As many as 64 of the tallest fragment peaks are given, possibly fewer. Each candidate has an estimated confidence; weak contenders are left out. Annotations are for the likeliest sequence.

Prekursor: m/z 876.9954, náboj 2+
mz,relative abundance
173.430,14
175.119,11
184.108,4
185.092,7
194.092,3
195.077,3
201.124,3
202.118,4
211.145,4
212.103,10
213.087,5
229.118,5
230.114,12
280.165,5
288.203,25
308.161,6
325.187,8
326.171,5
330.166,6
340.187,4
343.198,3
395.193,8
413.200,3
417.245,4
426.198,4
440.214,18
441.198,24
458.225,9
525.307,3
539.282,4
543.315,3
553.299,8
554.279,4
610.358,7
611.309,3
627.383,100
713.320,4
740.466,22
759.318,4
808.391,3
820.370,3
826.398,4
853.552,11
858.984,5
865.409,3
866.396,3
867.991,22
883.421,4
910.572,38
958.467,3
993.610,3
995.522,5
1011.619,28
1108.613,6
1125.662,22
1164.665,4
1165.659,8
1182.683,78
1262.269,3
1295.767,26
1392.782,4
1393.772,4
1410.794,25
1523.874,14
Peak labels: 175.119: y1, 288.203: y2, 417.245: y3, 627.383: y5, 740.466: y6, 853.552: y7, 910.572: y8, 1011.619: y9, 1125.662: y10, 1182.683: y11, 1295.767: y12, 1410.794: y13, 1523.874: y14, 230.114: b2, 343.198: b3, 458.225: b4, 610.358: y5-NH3, 993.610: y9-H2O, 1164.665: y11-H2O, 1165.659: y11-NH3, 1392.782: y13-H2O, 1393.772: y13-NH3, 212.103: b2-H2O, 213.087: b2-NH3, 325.187: b3-H2O, 326.171: b3-NH3, 440.214: b4-H2O, 441.198: b4-NH3, 553.299: b5-H2O, 554.279: b5-NH3, 611.309: b6-NH3, 826.398: b8-NH3, 883.421: b9-NH3, 995.522: b10-H2O, 202.118: a2, 867.991: p-H2O^2, 201.124: LD-CO internal, 211.145: IP internal, 229.118: LD internal, 330.166: TLD internal, 340.187: PLE internal
Rank 1: QTLDLGNTGLIPLEIR
Conf.: very strong, 99%
Modified residues: none
Chemical formula: C77H133N21O25
Mass error: -1.1 ppm
Intensity explained: 86%
Bonds covered: 13 of 15
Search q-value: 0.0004
Protein match: Methanethiol oxidase (BVRB_3g065360, A0A0J8FG58)
Location: 262-277
Species: Beta vulgaris

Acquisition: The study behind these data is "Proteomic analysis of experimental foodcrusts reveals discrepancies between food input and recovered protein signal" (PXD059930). Salmon, beef fat and beetroot were mixed in 20% steps (21 mixtures), cooked repeatedly in ceramic vessels and the charred foodcrust was sampled after the 1st, 5th and 9th cooking and after 52 days of burial. Proteomics tested how well the recovered proteins reflect the food input. This deposit holds a few food reference runs and a foodcrust run. The protease here was trypsin. These are HCD spectra acquired on Orbitrap Fusion.